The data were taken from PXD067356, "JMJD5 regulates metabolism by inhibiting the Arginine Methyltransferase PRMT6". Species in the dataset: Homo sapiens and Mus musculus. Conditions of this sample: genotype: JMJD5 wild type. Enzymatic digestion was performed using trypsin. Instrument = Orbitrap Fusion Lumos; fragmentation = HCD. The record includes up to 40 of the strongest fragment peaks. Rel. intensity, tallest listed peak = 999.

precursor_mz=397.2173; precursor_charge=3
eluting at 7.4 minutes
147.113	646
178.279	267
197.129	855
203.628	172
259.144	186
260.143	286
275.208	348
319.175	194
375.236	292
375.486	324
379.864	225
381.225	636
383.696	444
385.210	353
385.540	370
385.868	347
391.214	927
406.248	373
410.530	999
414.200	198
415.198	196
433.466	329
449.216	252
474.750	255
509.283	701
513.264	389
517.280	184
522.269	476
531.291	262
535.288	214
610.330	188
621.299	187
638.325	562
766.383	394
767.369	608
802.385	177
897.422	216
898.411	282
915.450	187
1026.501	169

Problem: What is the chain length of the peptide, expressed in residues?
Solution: 9 amino acid residues.

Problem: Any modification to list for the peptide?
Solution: No modification to report.

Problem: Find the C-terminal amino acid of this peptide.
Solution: K, lysine.

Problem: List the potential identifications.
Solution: QIRQEEMKK
Probability: 0.99

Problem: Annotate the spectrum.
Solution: y1 at 147.11; y2 at 275.21; y3 at 406.25; y3^2 at 203.63; y4 at 535.29; y7^2 at 474.75; y8^2 at 531.29; b8^2 at 522.27; y4-18 at 517.28; y4-18^2 at 259.14; b3-17 at 381.23; b4-17 at 509.28; b5-17 at 638.33; b5-18^2 at 319.18; b6-18 at 766.38; b6-17 at 767.37; b6-18^2 at 383.70; b7-18 at 897.42; b7-17 at 898.41; b7-18^2 at 449.22; b8-17 at 1026.50; b8-18^2 at 513.26; parent-18^3 at 391.21; internal-MK at 260.14

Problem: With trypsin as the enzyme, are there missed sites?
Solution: Missed cleavage count: 2; located after R3 and K8.

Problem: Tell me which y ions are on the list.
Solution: y1, y2, y3, y4, y7 and y8.

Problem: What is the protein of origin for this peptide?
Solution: Kinesin-like protein KIF20A (KIF20A, O95235, Homo sapiens), residues 216 to 224 (other genes whose proteins hold it: 1).